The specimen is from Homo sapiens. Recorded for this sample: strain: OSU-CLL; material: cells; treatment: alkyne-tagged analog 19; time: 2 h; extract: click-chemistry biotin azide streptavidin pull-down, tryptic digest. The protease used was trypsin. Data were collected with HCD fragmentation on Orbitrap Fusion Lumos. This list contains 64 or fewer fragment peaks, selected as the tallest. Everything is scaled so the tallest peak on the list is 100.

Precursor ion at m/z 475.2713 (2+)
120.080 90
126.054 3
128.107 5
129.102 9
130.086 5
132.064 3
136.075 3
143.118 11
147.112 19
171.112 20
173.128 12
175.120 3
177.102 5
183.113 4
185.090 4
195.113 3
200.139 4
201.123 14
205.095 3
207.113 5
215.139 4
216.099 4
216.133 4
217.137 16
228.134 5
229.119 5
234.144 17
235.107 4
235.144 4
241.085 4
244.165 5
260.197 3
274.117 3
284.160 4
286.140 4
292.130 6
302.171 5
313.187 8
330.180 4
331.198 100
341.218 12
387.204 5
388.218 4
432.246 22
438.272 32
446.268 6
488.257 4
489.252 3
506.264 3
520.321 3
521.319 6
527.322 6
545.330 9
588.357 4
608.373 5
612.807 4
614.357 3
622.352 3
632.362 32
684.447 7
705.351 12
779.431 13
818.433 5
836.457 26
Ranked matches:
* LGFSLTPSK, probability 0.99
PTMs: none; Calculated monoisotopic mass: 948.5280 Da; Precursor mass error: +0.0 ppm; Protein match: Coilin (COIL, P38432); Location: 298-306; Species: Homo sapiens; Residues whose order the peaks leave open: none
Peak annotations:
120.080 90 imm F
126.054 3 unknown
128.107 5 unknown
129.102 9 y1-H2O
130.086 5 y1-NH3
132.064 3 unknown
136.075 3 unknown
143.118 11 a2
147.112 19 y1
171.112 20 b2
173.128 12 int SL-CO
175.120 3 unknown
177.102 5 int GF-CO
183.113 4 int SL-H2O
185.090 4 int PS
195.113 3 unknown
200.139 4 unknown
201.123 14 int SL
205.095 3 int GF
207.113 5 int FS-CO
215.139 4 int LT
216.099 4 unknown
216.133 4 y2-H2O
217.137 16 unknown
228.134 5 unknown
229.119 5 unknown
234.144 17 y2
235.107 4 int FS
235.144 4 unknown
241.085 4 unknown
244.165 5 unknown
260.197 3 unknown
274.117 3 int GFS-H2O
284.160 4 int SLT-H2O
286.140 4 int TPS
292.130 6 int GFS
302.171 5 int SLT
313.187 8 y3-H2O
330.180 4 unknown
331.198 100 y3
341.218 12 unknown
387.204 5 b4-H2O
388.218 4 unknown
432.246 22 y4
438.272 32 unknown
446.268 6 unknown
488.257 4 unknown
489.252 3 unknown
506.264 3 unknown
520.321 3 unknown
521.319 6 unknown
527.322 6 y5-H2O
545.330 9 y5
588.357 4 unknown
608.373 5 unknown
612.807 4 unknown
614.357 3 y6-H2O
622.352 3 unknown
632.362 32 y6
684.447 7 unknown
705.351 12 unknown
779.431 13 y7
818.433 5 unknown
836.457 26 y8